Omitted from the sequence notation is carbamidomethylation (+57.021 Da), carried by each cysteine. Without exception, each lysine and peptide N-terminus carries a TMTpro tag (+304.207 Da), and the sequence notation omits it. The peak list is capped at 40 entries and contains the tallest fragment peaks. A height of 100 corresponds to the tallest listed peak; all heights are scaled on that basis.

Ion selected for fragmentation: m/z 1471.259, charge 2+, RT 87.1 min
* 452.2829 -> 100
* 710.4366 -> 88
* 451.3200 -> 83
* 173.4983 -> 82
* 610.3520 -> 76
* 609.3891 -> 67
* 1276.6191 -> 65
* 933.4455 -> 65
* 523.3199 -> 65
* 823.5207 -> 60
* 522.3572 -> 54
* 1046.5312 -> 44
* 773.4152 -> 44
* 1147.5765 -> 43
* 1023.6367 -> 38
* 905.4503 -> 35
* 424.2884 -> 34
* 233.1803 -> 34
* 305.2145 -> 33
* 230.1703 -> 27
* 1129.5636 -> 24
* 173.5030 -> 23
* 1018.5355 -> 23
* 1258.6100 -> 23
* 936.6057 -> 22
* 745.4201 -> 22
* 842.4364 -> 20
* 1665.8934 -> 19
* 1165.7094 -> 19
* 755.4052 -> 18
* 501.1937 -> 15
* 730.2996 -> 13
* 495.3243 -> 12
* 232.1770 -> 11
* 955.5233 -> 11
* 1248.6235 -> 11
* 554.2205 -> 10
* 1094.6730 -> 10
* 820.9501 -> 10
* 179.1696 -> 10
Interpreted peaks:
  451.3200 y1
  522.3572 y2
  609.3891 y3
  710.4366 y4
  823.5207 y5
  936.6057 y6
  1023.6367 y7
  1094.6730 y8
  1165.7094 y9
  1665.8934 y15
  452.2829 b1
  523.3199 b2
  610.3520 b3
  773.4152 b4
  933.4455 b5
  1046.5312 b6
  1147.5765 b7
  1276.6191 b8
  755.4052 b4-H2O
  1129.5636 b7-H2O
  1258.6100 b8-H2O
  424.2884 a1
  495.3243 a2
  745.4201 a4
  905.4503 a5
  1018.5355 a6
  1248.6235 a8
  501.1937 int(PGSGSD)
  305.2145 tag ion
Rank 1: FASYCLTEPGSGSDAASLLTSAK
P(correct): 99%
Next best: n/a
Elemental formula: C116[13C]14H207N27[15N]4O43S; Calculated mass: 2940.5036 Da; Explained intensity: 83%; Bond coverage: 17 of 22; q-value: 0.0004; Precursor neutral mass: 2940.503 Da; Stretches of unproven order: P9-D14

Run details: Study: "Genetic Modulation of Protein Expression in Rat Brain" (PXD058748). The sample was prepared from Rattus norvegicus. Sample details: material: whole brain. Digestion: trypsin. Setup: Orbitrap Fusion, HCD.